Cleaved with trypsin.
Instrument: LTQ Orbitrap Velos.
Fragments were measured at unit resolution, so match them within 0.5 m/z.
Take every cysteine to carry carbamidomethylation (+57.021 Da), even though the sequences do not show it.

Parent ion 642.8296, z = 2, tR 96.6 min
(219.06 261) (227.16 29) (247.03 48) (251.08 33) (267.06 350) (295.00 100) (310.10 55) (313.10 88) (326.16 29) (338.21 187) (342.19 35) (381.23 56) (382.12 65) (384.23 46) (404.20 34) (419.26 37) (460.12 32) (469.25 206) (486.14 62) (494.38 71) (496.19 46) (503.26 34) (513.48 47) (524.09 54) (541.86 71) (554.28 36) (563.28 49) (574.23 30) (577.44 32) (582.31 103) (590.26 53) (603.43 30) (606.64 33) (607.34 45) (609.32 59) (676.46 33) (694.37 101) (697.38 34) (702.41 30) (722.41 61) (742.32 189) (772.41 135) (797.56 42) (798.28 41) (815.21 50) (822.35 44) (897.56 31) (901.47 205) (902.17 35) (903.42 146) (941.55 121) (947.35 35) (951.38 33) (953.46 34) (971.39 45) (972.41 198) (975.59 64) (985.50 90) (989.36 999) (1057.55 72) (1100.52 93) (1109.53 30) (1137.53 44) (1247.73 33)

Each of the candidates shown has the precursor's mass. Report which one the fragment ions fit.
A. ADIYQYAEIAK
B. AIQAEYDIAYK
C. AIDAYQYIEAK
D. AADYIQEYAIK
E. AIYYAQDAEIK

Pick B, AIQAEYDIAYK. How many b and y ions match? 5 for A, 14 for B, 4 for C, 2 for D and 5 for E.

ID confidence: 99%
Marked peaks: 310.10 [y2]; 381.23 [y3]; 494.38 [y4]; 609.32 [y5]; 772.41 [y6]; 901.47 [y7]; 972.41 [y8]; 1100.52 [y9]; 607.34 [y10++]; 313.10 [b3]; 384.23 [b4]; 676.46 [b6]; 975.59 [b9]; 496.19 [b5-NH3]